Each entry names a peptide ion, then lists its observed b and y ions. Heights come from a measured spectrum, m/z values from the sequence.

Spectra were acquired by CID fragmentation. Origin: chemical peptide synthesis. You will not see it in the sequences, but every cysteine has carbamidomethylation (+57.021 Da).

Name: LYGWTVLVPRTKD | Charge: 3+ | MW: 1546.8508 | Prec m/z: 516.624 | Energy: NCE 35
Mass & Int. & Ion \\
277.155 & 110 & b2 \\
308.674 & 10 & y5^2 \\
334.176 & 20 & b3 \\
358.208 & 30 & y6^2 \\
414.751 & 40 & y7^2 \\
464.285 & 40 & y8^2 \\
593.343 & 10 & b10^2 \\
607.848 & 90 & y10^2 \\
616.341 & 80 & y5 \\
636.359 & 999 & y11^2 \\
643.866 & 20 & b11^2 \\
715.410 & 20 & y6 \\
717.891 & 250 & y12^2 \\
828.494 & 40 & y7 \\
833.456 & 30 & b7 \\

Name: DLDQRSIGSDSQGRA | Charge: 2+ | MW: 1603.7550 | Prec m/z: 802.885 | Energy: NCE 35
Mass & Int. & Ion \\
431.236 & 60 & y4 \\
518.268 & 689 & y5 \\
567.286 & 10 & y11^2 \\
587.770 & 999 & b11^2 \\
628.305 & 20 & b5 \\
631.316 & 649 & y12^2 \\
633.295 & 20 & y6 \\
680.310 & 20 & b13^2 \\
688.829 & 50 & y13^2 \\
715.337 & 50 & b6 \\
720.327 & 20 & y7 \\
745.371 & 370 & y14^2 \\
758.361 & 150 & b14^2 \\
777.349 & 40 & y8 \\
828.421 & 10 & b7 \\
885.442 & 70 & b8 \\
890.433 & 60 & y9 \\
972.474 & 50 & b9 \\
977.465 & 40 & y10 \\
1087.501 & 539 & b10 \\
1174.533 & 70 & b11 \\
1302.592 & 20 & b12 \\

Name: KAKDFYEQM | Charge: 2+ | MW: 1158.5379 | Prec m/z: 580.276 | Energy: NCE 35
Mass & Int. & Ion \\
200.139 & 48 & b2 \\
278.117 & 180 & y2 \\
328.234 & 96 & b3 \\
377.200 & 24 & b6^2 \\
407.159 & 84 & y3 \\
441.721 & 108 & b7^2 \\
443.261 & 180 & b4 \\
480.710 & 12 & y7^2 \\
505.751 & 999 & b8^2 \\
516.229 & 60 & y8^2 \\
570.223 & 205 & y4 \\
590.330 & 120 & b5 \\
717.291 & 169 & y5 \\
753.393 & 325 & b6 \\
832.318 & 48 & y6 \\
882.436 & 626 & b7 \\
960.413 & 96 & y7 \\
1010.494 & 156 & b8 \\
1031.450 & 241 & y8 \\

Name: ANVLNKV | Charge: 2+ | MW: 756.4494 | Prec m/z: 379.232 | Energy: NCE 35
Mass & Int. & Ion \\
118.086 & 70 & y1 \\
186.087 & 559 & b2 \\
246.181 & 50 & y2 \\
285.156 & 490 & b3 \\
286.692 & 50 & y5^2 \\
320.692 & 140 & b6^2 \\
343.713 & 50 & y6^2 \\
360.224 & 430 & y3 \\
398.240 & 100 & b4 \\
473.308 & 999 & y4 \\
512.283 & 70 & b5 \\
572.377 & 669 & y5 \\
640.378 & 240 & b6 \\
686.420 & 30 & y6 \\

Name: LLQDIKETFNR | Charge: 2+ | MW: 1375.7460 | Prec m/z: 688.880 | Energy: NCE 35
Mass & Int. & Ion \\
227.175 & 140 & b2 \\
289.162 & 30 & y2 \\
333.664 & 20 & y5^2 \\
355.234 & 80 & b3 \\
356.224 & 40 & b6^2 \\
397.711 & 130 & y6^2 \\
436.230 & 110 & y3 \\
454.253 & 110 & y7^2 \\
470.261 & 360 & b4 \\
471.269 & 100 & b8^2 \\
511.767 & 70 & y8^2 \\
537.278 & 460 & y4 \\
544.803 & 30 & b9^2 \\
575.796 & 589 & y9^2 \\
583.345 & 240 & b5 \\
632.338 & 490 & y10^2 \\
666.321 & 929 & y5 \\
711.440 & 20 & b6 \\
794.416 & 999 & y6 \\
840.483 & 150 & b7 \\
907.500 & 500 & y7 \\
941.530 & 50 & b8 \\
1022.527 & 470 & y8 \\
1088.599 & 20 & b9 \\
1150.585 & 220 & y9 \\
1202.642 & 50 & b10 \\

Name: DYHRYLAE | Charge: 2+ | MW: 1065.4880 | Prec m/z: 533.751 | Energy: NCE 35
Mass & Int. & Ion \\
219.098 & 110 & y2 \\
279.098 & 30 & b2 \\
286.632 & 10 & b4^2 \\
332.182 & 20 & y3 \\
368.164 & 140 & b5^2 \\
394.706 & 639 & y6^2 \\
416.156 & 200 & b3 \\
424.706 & 330 & b6^2 \\
460.225 & 999 & b7^2 \\
476.238 & 470 & y7^2 \\
495.245 & 80 & y4 \\
572.258 & 50 & b4 \\
651.346 & 180 & y5 \\
735.321 & 70 & b5 \\
788.405 & 180 & y6 \\
848.405 & 200 & b6 \\
919.442 & 100 & b7 \\

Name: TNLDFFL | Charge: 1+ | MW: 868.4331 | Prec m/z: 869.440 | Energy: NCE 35
Mass & Int. & Ion \\
279.170 & 10 & y2 \\
329.182 & 20 & b3 \\
426.239 & 30 & y3 \\
444.209 & 80 & b4 \\
541.266 & 20 & y4 \\
591.277 & 559 & b5 \\
654.350 & 50 & y5 \\
738.346 & 999 & b6 \\

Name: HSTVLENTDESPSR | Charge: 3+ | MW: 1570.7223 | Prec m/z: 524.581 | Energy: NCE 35
Mass & Int. & Ion \\
175.119 & 29 & y1 \\
180.106 & 57 & y3^2 \\
262.151 & 29 & y2 \\
269.653 & 57 & b5^2 \\
288.143 & 29 & y5^2 \\
334.174 & 114 & b6^2 \\
345.656 & 86 & y6^2 \\
359.204 & 485 & y3 \\
391.196 & 86 & b7^2 \\
396.180 & 285 & y7^2 \\
425.214 & 257 & b4 \\
441.719 & 999 & b8^2 \\
446.236 & 599 & y4 \\
453.202 & 257 & y8^2 \\
499.233 & 371 & b9^2 \\
517.723 & 228 & y9^2 \\
538.298 & 314 & b5 \\
563.754 & 457 & b10^2 \\
574.265 & 29 & y10^2 \\
575.278 & 514 & y5 \\
607.270 & 428 & b11^2 \\
655.797 & 57 & b12^2 \\
667.341 & 514 & b6 \\
690.305 & 542 & y6 \\
699.313 & 57 & b13^2 \\
781.384 & 285 & b7 \\
791.353 & 86 & y7 \\
882.432 & 86 & b8 \\
905.396 & 29 & y8 \\
997.458 & 29 & b9 \\

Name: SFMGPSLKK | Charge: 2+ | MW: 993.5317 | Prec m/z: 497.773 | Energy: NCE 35
Mass & Int. & Ion \\
147.113 & 49 & y1 \\
235.108 & 321 & b2 \\
275.208 & 37 & y2 \\
315.203 & 12 & y6^2 \\
366.148 & 62 & b3 \\
380.723 & 407 & y7^2 \\
388.292 & 25 & y3 \\
423.170 & 62 & b4 \\
424.720 & 37 & b8^2 \\
454.257 & 234 & y8^2 \\
475.324 & 197 & y4 \\
572.377 & 271 & y5 \\
607.254 & 25 & b6 \\
629.398 & 826 & y6 \\
720.339 & 62 & b7 \\
760.439 & 999 & y7 \\
848.433 & 99 & b8 \\

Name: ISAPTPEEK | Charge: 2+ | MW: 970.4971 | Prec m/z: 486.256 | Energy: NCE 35
Mass & Int. & Ion \\
147.113 & 90 & y1 \\
201.123 & 290 & b2 \\
251.629 & 80 & y4^2 \\
272.160 & 190 & b3 \\
276.155 & 90 & y2 \\
302.153 & 70 & y5^2 \\
350.679 & 190 & y6^2 \\
369.213 & 90 & b4 \\
386.198 & 639 & y7^2 \\
405.198 & 90 & y3 \\
429.714 & 410 & y8^2 \\
470.261 & 270 & b5 \\
502.251 & 120 & y4 \\
567.314 & 70 & b6 \\
603.298 & 70 & y5 \\
696.356 & 80 & b7 \\
700.351 & 999 & y6 \\
771.388 & 629 & y7 \\
825.399 & 110 & b8 \\
858.420 & 220 & y8 \\

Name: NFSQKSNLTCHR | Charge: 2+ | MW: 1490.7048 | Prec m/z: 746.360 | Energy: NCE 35
Mass & Int. & Ion \\
262.119 & 150 & b2 \\
312.178 & 67 & y2 \\
349.151 & 50 & b3 \\
460.235 & 33 & b8^2 \\
472.209 & 200 & y3 \\
477.209 & 67 & b4 \\
508.259 & 67 & y8^2 \\
572.288 & 67 & y9^2 \\
573.256 & 383 & y4 \\
590.774 & 33 & b10^2 \\
605.304 & 67 & b5 \\
615.804 & 516 & y10^2 \\
659.304 & 33 & b11^2 \\
686.340 & 183 & y5 \\
689.338 & 316 & y11^2 \\
692.336 & 133 & b6 \\
800.383 & 266 & y6 \\
806.379 & 33 & b7 \\
887.415 & 999 & y7 \\
919.463 & 133 & b8 \\
1015.510 & 400 & y8 \\
1020.511 & 67 & b9 \\
1143.569 & 150 & y9 \\
1180.542 & 50 & b10 \\
1230.601 & 100 & y10 \\
1317.600 & 183 & b11 \\

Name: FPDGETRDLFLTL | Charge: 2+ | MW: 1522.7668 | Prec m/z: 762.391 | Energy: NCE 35
Mass & Int. & Ion \\
233.150 & 207 & y2 \\
245.128 & 34 & b2 \\
346.234 & 69 & y3 \\
360.155 & 86 & b3 \\
402.188 & 17 & b7^2 \\
417.177 & 34 & b4 \\
459.701 & 52 & b8^2 \\
493.302 & 86 & y4 \\
516.243 & 224 & b9^2 \\
546.219 & 138 & b5 \\
554.306 & 52 & y9^2 \\
582.817 & 52 & y10^2 \\
589.777 & 258 & b10^2 \\
606.386 & 86 & y5 \\
640.330 & 224 & y11^2 \\
646.320 & 689 & b11^2 \\
647.267 & 482 & b6 \\
688.856 & 310 & y12^2 \\
696.843 & 758 & b12^2 \\
721.413 & 86 & y6 \\
803.368 & 121 & b7 \\
877.514 & 86 & y7 \\
918.395 & 172 & b8 \\
978.562 & 207 & y8 \\
1031.479 & 637 & b9 \\
1107.604 & 34 & y9 \\
1164.626 & 155 & y10 \\
1178.548 & 740 & b10 \\
1279.653 & 190 & y11 \\
1291.632 & 999 & b11 \\

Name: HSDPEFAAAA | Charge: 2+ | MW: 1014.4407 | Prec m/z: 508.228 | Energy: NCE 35
Mass & Int. & Ion \\
161.092 & 10 & y2 \\
392.667 & 10 & b7^2 \\
428.185 & 220 & b8^2 \\
450.235 & 20 & y5 \\
463.704 & 999 & b9^2 \\
713.289 & 20 & b6 \\
784.326 & 30 & b7 \\
855.363 & 100 & b8 \\